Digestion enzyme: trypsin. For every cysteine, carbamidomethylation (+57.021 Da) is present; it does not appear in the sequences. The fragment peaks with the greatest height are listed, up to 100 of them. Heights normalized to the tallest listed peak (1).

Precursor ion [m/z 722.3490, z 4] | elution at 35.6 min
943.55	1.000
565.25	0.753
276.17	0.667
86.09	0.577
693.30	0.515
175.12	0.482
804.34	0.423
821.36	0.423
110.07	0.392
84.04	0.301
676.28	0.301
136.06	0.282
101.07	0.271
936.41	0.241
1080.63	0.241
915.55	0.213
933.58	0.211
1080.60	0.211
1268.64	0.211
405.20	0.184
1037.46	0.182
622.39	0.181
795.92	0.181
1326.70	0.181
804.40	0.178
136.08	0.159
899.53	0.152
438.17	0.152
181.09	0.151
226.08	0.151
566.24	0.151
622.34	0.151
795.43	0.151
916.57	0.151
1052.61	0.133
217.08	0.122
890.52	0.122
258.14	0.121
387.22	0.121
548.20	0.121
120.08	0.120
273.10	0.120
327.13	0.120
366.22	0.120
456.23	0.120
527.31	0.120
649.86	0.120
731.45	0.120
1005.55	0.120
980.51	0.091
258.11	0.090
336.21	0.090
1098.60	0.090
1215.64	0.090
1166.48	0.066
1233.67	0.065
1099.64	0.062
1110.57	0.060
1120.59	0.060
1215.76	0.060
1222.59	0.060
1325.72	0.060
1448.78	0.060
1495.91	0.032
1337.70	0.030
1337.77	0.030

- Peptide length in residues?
  It contains 25 residues.

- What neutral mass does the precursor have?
  That works out to 2885.367 Da: (m/z − 1.00728) × 4.

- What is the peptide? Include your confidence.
  EPIPVRPTAHYTMGGIETDQQCETR (very strong)

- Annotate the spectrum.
  84.04 is imm(E-18); 86.09 is imm(L/I); 110.07 is imm(H); 136.08 is imm(Y); 175.12 is y1; 217.08 is int(TD); 276.17 is y2; 405.20 is y3; 548.20 is y4-17; 565.25 is y4; 622.34 is b11-18^2; 676.28 is y5-17; 693.30 is y5; 795.43 is b15-18^2; 795.92 is b15-17^2; 804.34 is y6-17; 804.40 is b15^2; 821.36 is y6; 890.52 is b8; 936.41 is y7; 943.55 is b9-18; 1037.46 is y8; 1080.60 is b10-18; 1098.60 is b10; 1166.48 is y9

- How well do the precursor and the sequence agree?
  By calculation the m/z is 722.3432, which means an error of +8.1 ppm.

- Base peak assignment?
  m/z 943.55 is b9-18: the first 9 residues (EPIPVRPTA), charge 1+ after loss of water.